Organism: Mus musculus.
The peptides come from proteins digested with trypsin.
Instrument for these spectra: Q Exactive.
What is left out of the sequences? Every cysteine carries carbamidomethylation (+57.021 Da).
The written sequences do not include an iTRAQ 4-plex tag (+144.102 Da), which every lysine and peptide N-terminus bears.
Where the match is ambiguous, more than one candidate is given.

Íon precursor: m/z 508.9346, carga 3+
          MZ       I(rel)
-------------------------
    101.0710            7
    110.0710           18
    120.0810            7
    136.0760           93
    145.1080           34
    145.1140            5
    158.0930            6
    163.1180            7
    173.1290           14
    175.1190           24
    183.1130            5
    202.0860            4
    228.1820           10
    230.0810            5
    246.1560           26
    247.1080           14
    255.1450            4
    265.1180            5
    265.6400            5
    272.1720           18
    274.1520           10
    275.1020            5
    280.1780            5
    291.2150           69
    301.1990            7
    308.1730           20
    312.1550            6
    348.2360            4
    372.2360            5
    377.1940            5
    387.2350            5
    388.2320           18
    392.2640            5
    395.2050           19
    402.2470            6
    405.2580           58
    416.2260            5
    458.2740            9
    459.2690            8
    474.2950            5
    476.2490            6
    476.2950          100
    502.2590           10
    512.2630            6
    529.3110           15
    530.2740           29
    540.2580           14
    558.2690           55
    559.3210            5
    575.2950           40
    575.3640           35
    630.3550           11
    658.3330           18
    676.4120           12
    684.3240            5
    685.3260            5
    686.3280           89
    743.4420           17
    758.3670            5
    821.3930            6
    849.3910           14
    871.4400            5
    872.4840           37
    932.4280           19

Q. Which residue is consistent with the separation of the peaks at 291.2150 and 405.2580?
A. They sit 114.0430 apart, and that matches asparagine (N) (residue mass 114.0429).

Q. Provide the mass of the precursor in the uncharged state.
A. Using (m/z − 1.00728) × 3, the mass is 1523.782 Da.

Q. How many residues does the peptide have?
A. Its length is 10 residues.

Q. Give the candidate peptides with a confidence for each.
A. YSYQYTVANK
How sure: 99%

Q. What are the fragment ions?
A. y1 = 291.2150 | y2 = 405.2580 | y3 = 476.2950 | y4 = 575.3640 | y5 = 676.4120 | b1 = 308.1730 | b2 = 395.2050 | b3 = 558.2690 | b4 = 686.3280 | b5 = 849.3910 | y2-17 = 388.2320 | y3-17 = 459.2690 | b2-18 = 377.1940 | b3-18 = 540.2580 | b6-18 = 932.4280 | a1 = 280.1780 | a3 = 530.2740 | a4 = 658.3330 | a5 = 821.3930 | internal YT-18 = 247.1080 | internal YT = 265.1180 | imm Q = 101.0710 | imm Y = 136.0760 | intact tag = 145.1080

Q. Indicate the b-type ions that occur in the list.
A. b1, b2, b3, b4 and b5.

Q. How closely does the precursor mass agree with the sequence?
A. With a calculated m/z of 508.9361, the error comes to -2.9 ppm.

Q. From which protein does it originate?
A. Endoplasmic reticulum-Golgi intermediate compartment protein 1 (Ergic1, Q9DC16), residues 205 to 214.